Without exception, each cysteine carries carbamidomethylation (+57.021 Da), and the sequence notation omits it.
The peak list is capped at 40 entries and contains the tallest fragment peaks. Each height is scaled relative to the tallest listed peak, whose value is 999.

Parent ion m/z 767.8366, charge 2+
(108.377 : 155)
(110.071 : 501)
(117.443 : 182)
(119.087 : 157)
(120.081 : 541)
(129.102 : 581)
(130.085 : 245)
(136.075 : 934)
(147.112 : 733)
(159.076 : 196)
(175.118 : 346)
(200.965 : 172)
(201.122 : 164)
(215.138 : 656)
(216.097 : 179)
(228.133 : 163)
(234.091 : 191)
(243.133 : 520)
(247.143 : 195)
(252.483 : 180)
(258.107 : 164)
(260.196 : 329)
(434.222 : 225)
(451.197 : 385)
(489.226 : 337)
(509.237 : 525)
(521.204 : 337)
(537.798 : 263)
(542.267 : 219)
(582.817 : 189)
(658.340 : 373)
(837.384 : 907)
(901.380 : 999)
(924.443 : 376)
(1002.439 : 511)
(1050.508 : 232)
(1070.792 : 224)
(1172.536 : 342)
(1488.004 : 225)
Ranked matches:
  CTTGLTPM(+15.99)DYFGR, 90%
Modifications: oxidation on M8
Chemical formula: C65H99N17O22S2
Calculated monoisotopic mass: 1533.6592 Da
Precursor error: -0.4 ppm
Share of listed intensity explained: 38%
Backbone bonds with an ion: 5 of 12
From protein: Candidate bifunctional acetylxylan esterase/feruloyl esterase Carbohydrate esterase family 1/carbohydrate esterase family 6 (Fjoh_3878, A5FD34)
Organism: Flavobacterium johnsoniae
Precursor neutral mass: 1533.659 Da
Peaks accounted for:
  120.081 imm. F
  136.075 imm. Y
  175.118 y1+
  234.091 a2+
  451.197 y7++
  542.267 y4+
  837.384 y7-CH4SO+
  901.380 y7+
  1002.439 y8+
  1172.536 y10+

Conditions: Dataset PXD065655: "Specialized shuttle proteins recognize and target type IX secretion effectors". The origin of the sample is Flavobacterium johnsoniae. Sample details: strain: CJ1827 (streptomycin-resistant derivative of ATCC 17061); material: cell lysate; medium: Casitone Yeast Extract (CYE); extract: anti-GFP co-immunoprecipitation after DSSO cross-linking. Protease used: trypsin. The mass spectrometer was Q Exactive Plus. Multiply charged fragments may be listed at their singly charged m/z, since the data were charge-deconvoluted.